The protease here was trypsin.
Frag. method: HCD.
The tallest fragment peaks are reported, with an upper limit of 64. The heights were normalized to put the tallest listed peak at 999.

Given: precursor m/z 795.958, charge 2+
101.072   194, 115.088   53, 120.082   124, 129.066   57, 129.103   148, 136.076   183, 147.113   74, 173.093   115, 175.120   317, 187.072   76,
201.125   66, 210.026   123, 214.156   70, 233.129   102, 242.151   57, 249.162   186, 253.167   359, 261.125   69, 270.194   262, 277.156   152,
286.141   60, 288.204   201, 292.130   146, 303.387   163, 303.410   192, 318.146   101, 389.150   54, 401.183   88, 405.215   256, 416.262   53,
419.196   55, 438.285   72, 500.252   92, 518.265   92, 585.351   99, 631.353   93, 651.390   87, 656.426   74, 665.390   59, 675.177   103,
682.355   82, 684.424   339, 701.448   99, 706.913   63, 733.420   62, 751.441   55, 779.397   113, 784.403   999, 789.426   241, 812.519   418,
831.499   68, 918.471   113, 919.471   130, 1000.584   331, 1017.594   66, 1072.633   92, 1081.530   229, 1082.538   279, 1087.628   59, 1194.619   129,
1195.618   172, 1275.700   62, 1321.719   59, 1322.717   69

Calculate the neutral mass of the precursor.
It is 1589.901 Da, since (m/z − 1.00728) × 2 gives that value.

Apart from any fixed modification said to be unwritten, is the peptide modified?
No.

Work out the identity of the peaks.
779.397 (y8), 1321.719 (y13), 270.194 (b2), 438.285 (b4), 585.351 (b5), 684.424 (b6), 812.519 (b7), 1072.633 (b9), 665.390 (b12++), 751.441 (b14++), 253.167 (b2-NH3), 706.913 (b13-H2O++), 656.426 (a6), 318.146 (int PYG), 419.196 (int PYGT), 518.265 (int PYGTV), 120.082 (Imm-F), 136.076 (Imm-Y), 1322.717 (y13 iso1)

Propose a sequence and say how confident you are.
LRPAFVKPYGTVTAA (prob. 99%)

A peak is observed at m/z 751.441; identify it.
The peak at m/z 751.441 comes from b14++, that is, the first 14 residues (LRPAFVKPYGTVTA), charge 2+.

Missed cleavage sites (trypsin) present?
Zero.

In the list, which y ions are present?
y8 and y13.